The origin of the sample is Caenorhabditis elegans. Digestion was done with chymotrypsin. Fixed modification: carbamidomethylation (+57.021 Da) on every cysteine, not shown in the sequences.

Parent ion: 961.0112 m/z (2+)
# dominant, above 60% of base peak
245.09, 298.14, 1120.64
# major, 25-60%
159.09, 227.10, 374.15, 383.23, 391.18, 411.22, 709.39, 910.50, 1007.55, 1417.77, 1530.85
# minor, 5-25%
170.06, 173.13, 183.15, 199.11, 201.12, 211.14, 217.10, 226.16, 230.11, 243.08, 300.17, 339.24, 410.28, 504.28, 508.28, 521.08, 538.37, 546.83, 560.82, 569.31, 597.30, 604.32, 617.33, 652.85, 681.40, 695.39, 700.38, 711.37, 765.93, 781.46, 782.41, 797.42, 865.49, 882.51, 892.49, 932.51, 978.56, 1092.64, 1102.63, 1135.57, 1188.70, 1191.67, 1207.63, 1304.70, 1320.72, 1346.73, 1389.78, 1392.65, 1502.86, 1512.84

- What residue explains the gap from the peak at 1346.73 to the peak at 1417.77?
  Subtraction gives 71.04, which matches the residue mass of alanine (A) (71.04).

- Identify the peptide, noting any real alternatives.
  {"LPKAKGGEEPLPEAIWW": "99%"}

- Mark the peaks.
  b11 (1120.64) | int(PEA) (298.14) | imm(W) (159.09) | b9 (910.50) | b14++ (709.39) | int(EP) (227.10) | b14 (1417.77) | b15 (1530.85) | y2 (391.18) | b10 (1007.55) | int(LPEA) (411.22) | b10++ (504.28) | b11++ (560.82) | int(EP-CO) (199.11) | b13 (1346.73) | a11 (1092.64) | int(PK) (226.16) | a15 (1502.86) | b2 (211.14) | int(IW) (300.17) | b4 (410.28) | b11-H2O (1102.63) | a2 (183.15) | b8 (781.46) | b14-H2O++ (700.38) | b15-H2O (1512.84) | b5 (538.37) | a14 (1389.78) | b9-H2O (892.49) | b3 (339.24) | a9 (882.51) | b15++ (765.93) | int(PLPEA) (508.28) | int(PEAIW) (597.30)

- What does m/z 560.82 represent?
  At m/z 560.82: b11++, corresponding to the first 11 residues (LPKAKGGEEPL), charge 2+.

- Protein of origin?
  Probable citrate synthase, mitochondrial (cts-1, P34575), residues 107 to 123.

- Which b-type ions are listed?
  b2, b3, b4, b5, b8, b9, b10, b11, b13, b14 and b15.

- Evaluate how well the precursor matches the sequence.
  Theory gives m/z 961.0145; the error is then -3.5 ppm.